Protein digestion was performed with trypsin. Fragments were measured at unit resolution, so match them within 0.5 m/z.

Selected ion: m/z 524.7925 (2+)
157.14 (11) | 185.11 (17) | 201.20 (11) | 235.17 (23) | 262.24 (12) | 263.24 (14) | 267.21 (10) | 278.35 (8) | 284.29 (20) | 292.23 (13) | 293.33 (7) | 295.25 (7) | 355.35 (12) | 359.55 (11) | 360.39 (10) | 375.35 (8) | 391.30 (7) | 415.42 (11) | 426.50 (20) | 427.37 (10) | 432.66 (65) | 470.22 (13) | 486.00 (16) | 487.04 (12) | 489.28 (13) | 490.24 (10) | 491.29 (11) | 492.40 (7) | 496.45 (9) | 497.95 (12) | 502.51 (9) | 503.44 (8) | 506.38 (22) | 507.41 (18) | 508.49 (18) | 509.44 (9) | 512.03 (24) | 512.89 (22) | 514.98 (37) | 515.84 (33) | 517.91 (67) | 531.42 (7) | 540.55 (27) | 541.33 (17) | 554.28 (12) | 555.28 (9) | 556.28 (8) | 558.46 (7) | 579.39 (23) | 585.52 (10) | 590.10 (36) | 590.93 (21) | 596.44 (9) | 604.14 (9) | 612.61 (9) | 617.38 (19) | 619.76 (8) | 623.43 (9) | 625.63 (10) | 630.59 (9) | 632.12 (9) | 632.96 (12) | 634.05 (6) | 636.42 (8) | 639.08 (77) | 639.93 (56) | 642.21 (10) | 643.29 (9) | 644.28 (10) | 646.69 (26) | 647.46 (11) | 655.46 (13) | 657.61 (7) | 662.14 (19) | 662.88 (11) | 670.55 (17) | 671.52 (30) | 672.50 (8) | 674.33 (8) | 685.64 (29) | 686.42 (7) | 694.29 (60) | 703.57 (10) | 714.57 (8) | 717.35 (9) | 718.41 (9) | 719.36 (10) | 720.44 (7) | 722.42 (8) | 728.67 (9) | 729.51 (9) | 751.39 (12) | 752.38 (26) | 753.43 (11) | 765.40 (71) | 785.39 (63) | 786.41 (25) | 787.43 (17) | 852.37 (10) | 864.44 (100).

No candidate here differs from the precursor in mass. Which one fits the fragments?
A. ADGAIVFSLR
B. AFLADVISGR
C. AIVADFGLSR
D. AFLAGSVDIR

C fits best.

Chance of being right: 99%
Fragment matches: 157.14 = a2+ or y1-H2O+; 185.11 = b2+; 262.24 = y2+; 284.29 = b3+; 355.35 = b4+; 375.35 = y3+; 470.22 = b5+; 579.39 = y5+; 617.38 = b6+; 674.33 = b7+; 694.29 = y6+; 765.40 = y7+; 864.44 = y8+